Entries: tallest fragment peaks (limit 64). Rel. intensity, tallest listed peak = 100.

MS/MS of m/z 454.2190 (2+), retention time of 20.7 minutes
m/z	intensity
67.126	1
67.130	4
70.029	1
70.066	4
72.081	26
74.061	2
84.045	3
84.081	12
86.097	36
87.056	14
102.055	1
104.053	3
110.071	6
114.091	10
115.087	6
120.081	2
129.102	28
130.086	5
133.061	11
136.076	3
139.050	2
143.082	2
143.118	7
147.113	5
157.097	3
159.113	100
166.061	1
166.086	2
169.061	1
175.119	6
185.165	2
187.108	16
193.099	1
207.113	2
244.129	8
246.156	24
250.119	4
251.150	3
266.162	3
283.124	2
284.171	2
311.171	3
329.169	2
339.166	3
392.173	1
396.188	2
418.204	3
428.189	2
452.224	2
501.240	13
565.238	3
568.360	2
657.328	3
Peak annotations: 175.119 y1 +R, 246.156 y2 +A, 418.204 y4 +GD, 565.238 y5 +M(+15.99), 283.124 y5^2+, 187.108 b2 +SV, 244.129 b3 +G, 501.240 y5-CH4SO, 657.328 y7-CH4SO, 159.113 a2, 129.102 int(VG-CO), 157.097 int(VG), 72.081 immonium V, 104.053 immonium M
Match: SVGVM(+15.99)GDAR (0.99)
Calculated mass: 906.4229 Da; Explained intensity: 58%; Bond coverage: 6 of 8; Protein: GMP synthase [glutamine-hydrolyzing] (guaA, A0A0B6AGB1); Taxon: Priestia megaterium; Order not fixed by the main ion series: S1-V2, G6-D7

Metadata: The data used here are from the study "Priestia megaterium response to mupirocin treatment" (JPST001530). Sampled organism(s): Priestia megaterium NBRC 15308 = ATCC 14581. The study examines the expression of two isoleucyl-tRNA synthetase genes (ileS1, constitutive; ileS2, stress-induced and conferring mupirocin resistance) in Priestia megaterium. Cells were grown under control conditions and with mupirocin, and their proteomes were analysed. Recorded for this sample: strain: NBRC 15308 (ATCC 14581). The protease used was trypsin. Which instrument? Q Exactive.